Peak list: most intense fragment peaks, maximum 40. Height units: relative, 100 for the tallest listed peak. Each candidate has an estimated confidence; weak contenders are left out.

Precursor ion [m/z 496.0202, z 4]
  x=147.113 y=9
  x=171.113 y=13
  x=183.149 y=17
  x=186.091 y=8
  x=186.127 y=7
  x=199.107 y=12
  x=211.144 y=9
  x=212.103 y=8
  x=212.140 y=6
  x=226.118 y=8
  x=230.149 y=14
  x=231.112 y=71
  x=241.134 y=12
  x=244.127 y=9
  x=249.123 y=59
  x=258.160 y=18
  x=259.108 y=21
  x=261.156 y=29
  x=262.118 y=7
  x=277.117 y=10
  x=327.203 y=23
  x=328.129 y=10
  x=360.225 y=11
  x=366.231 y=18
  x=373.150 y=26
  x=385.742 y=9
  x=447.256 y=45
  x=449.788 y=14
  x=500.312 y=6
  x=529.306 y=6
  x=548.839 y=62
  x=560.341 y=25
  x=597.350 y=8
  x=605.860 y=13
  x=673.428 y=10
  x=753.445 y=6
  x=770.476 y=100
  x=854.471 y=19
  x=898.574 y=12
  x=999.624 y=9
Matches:
* WVPLQIDM(ox)KPEVPREK	toss-up, 60%
Fragment assignments:
- 147.113: y1
- 258.160: a2
- 529.306: y4
- 854.471: y7
Apparently also in the isolation window: EFNPTKPLLSVNK (3+, m/z 496.28): y2 261.156, b2 277.117, y3 360.225, y4 447.256, y5 560.341, y6 673.428, y7 770.476, y8 898.574, y9 999.624

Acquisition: Sample: Mus musculus. Conditions of this sample: strain: NRAS-mutated mouse melanoma cells; material: cultured melanoma cells; medium: HAM F-12 with 10% fetal bovine serum; extract: anti-ARAF immunoprecipitation, on-bead tryptic digest. The protease used was trypsin. How were the spectra acquired? On Q Exactive HF-X, using HCD.